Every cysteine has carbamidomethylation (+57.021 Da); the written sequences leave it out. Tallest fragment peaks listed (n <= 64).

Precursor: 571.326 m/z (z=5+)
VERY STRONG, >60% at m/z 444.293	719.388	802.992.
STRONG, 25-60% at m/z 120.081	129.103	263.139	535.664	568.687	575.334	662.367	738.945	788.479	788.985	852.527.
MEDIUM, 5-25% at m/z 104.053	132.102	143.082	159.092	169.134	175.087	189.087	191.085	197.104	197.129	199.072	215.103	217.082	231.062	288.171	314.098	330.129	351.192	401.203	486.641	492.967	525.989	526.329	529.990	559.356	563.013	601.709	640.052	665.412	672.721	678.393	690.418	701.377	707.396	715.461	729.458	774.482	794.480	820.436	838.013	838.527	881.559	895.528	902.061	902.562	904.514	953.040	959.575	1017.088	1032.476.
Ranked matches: {"KPVAPRPGKRGSLIFVVDDTGSMGRVI": 0.90}
Elemental formula: C126H214N38O35S
Share of listed intensity explained: 63%
Neutral mass: 2851.594 Da
Order taken from the database: K1-I14, G24-V26
Ion assignments:
104.053  imm. M
120.081  imm. F
132.102  y1
169.134  internal PV-CO
189.087  internal DT-CO
197.129  internal PV
199.072  internal DT-H2O
215.103  internal VD
217.082  internal DT
231.062  internal DD
288.171  y5^2
330.129  internal VDD
351.192  y7-H2O^2
444.293  y4
486.641  b14^3
535.664  b15^3
568.687  b16^3
575.334  y5
601.709  b17^3
640.052  b18^3
662.367  y6
678.393  b19^3
701.377  y7-H2O
719.388  y7
729.458  b14^2
794.480  b15-NH3^2
802.992  b15^2
820.436  y8
852.527  b16^2
902.061  b17^2
902.562  b17^2+i
959.575  b18^2
1017.088  b19^2
1032.476  y10-H2O

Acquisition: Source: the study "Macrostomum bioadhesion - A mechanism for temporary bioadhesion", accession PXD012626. Sample origin: Macrostomum lignano. Sample details: strain: DV1; material: tail tissue; extract: deglycosylated. The sample was digested using Lys-N. How were the spectra acquired? On Q Exactive, using HCD.